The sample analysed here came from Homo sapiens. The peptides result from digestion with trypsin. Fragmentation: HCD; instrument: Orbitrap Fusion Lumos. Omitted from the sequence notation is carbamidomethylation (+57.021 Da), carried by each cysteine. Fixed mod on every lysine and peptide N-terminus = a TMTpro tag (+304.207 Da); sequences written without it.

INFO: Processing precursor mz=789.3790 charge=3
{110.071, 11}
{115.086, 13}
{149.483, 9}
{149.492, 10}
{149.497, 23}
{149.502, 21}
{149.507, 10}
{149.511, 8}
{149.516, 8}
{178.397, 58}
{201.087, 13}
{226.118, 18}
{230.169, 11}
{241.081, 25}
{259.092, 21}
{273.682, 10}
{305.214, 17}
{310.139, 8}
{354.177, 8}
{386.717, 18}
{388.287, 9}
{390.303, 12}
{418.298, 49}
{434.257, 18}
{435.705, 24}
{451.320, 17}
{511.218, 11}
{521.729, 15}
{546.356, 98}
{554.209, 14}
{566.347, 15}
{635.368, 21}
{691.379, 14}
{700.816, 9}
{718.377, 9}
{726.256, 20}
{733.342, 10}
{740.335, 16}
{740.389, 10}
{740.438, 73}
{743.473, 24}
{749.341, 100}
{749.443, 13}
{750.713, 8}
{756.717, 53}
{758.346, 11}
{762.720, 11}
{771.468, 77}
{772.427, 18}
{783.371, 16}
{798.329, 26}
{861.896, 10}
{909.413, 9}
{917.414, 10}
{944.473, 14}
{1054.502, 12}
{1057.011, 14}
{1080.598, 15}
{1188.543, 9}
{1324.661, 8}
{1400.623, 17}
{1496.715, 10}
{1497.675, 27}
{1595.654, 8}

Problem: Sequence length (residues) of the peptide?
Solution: Number of residues: 15.

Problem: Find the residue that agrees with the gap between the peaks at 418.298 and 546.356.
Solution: That is a gap of 128.058, so it matches glutamine (Q) (residue mass 128.059).

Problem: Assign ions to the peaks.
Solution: Imm-H (110.071), internal QP (226.118), intact tag (305.214), internal PPD (310.139), internal QPQ (354.177), y4-H3PO4(2+) (386.717), a1 (390.303), b1 (418.298), y4(2+) (435.705), y1 (451.320), y6(2+) (521.729), b2 (546.356), internal PPDED (554.209), y2 (566.347), y3-H3PO4 (635.368), y10-H3PO4(2+) (700.816), y3 (733.342), a4 (743.473), y11-H3PO4(2+) (749.341), precursor-H3PO4(3+) (756.717), b4 (771.468), y4-H3PO4 (772.427), precursor-H2O(3+) (783.371), y11(2+) (798.329), y13-H3PO4(2+) (861.896), b14-H3PO4(2+) (909.413), y6-H3PO4 (944.473), b7 (1080.598), y8-H3PO4 (1188.543), b9 (1324.661), y10-H3PO4 (1400.623), b11 (1496.715), y11-H3PO4 (1497.675), y11 (1595.654)

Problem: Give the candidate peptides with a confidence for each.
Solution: IQPQPPDEDGDHS[+79.9663]DK
How sure: 99%

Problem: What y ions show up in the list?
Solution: y1, y2, y3, y4, y6 and y11.